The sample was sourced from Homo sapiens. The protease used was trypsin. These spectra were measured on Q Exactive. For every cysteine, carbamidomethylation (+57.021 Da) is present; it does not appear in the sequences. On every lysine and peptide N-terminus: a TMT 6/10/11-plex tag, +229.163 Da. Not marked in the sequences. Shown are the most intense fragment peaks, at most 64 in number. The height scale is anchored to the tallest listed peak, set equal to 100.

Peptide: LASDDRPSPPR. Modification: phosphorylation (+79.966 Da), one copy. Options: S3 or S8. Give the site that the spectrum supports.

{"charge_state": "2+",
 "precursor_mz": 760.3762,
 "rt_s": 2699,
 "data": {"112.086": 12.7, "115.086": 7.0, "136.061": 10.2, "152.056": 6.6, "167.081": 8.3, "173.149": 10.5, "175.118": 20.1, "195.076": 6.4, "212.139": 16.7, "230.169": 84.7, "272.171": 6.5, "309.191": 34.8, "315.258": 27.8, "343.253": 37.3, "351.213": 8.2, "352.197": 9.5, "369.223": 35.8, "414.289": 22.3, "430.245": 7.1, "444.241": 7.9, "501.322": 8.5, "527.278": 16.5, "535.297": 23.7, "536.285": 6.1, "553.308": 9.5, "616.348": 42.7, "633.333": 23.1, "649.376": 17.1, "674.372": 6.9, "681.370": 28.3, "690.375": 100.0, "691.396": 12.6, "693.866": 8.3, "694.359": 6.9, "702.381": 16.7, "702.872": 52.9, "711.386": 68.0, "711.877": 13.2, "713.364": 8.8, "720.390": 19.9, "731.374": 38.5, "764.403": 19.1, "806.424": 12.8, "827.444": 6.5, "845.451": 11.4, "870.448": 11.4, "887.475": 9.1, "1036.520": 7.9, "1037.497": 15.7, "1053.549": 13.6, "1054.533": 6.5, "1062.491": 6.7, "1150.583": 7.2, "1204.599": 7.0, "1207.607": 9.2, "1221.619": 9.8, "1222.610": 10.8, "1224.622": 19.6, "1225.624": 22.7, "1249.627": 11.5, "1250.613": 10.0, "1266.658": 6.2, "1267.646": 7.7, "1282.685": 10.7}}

When tested against b4+ at 616.348, b5+ at 731.374 and b6+ at 887.475, the placement at S8 holds and the placement at S3 does not. The modification is assigned to S8: LASDDRPS(+79.97)PPR.

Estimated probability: 99%
Peak labels:
112.09 R-NH3 immonium
175.12 y1+
230.17 whole tag
272.17 y2+
315.26 a1+
343.25 b1+
351.21 y3-H2O+
352.20 y3-NH3+
369.22 y3+
414.29 b2+
444.24 b6++
501.32 b3+
527.28 b8-H3PO4++
535.30 y5-H3PO4+
616.35 b4+
691.40 y6-H3PO4+
711.39 precursor-H3PO4++
713.36 b5-H2O+
731.37 b5+
806.42 y7-H3PO4+
870.45 b6-NH3+
887.48 b6+
1053.55 b8-H3PO4+